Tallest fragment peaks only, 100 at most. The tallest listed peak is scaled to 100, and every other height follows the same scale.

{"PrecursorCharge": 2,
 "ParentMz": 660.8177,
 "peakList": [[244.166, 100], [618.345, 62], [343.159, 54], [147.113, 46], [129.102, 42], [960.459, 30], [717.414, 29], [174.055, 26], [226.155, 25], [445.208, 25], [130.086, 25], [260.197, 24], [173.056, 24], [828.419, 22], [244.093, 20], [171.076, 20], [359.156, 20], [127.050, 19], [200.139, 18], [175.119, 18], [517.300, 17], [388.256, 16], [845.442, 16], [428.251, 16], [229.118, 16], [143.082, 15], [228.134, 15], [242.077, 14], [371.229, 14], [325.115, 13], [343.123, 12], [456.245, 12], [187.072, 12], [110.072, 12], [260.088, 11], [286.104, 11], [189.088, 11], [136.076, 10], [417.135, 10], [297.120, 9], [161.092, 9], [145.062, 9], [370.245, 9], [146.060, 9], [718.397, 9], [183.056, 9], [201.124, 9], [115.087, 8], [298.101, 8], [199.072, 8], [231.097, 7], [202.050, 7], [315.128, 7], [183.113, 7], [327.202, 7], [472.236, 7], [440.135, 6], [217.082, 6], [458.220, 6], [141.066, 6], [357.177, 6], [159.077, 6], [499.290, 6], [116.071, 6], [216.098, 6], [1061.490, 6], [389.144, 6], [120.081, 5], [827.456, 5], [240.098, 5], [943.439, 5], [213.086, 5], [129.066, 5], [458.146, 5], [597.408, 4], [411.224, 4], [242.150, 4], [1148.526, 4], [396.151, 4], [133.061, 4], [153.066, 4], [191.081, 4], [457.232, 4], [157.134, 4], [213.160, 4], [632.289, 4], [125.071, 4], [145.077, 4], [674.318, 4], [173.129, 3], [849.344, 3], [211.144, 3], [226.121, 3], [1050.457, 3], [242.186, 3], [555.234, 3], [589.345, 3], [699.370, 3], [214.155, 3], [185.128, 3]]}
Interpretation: GDSTDQVTEQLK
Confidence: firm
Formula: C53H89N15O24
Monoisotopic mass: 1319.6205 Da
Error: +0.3 ppm
Cleavages seen: 8 of 11
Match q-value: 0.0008
Species: Spodoptera frugiperda
Identified fragments:
y1-18	129.10
y1-17	130.09
a2	145.06
y1	147.11
b2	173.06
b3-18	242.08
y2-18	242.19
b3	260.09
y2	260.20
b4-18	343.12
int. DQV	343.16
int. TEQ	359.16
y3-18	370.25
y3-17	371.23
y3	388.26
y8-17^2	472.24
y4-18	499.29
y4	517.30
y5	618.35
y6	717.41
y7-18	827.46

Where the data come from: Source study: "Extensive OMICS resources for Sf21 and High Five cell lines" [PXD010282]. The study's record names Spodoptera frugiperda and Trichoplusia ni. Experimental condition: strain: Sf21; material: cells; extract: tryptic peptides, high pH reversed-phase prefractionated; method: MaxQuant Andromeda peak list, HCD FTMS. The digesting enzyme was trypsin. The software merged each recognised isotope cluster into one peak at charge 1.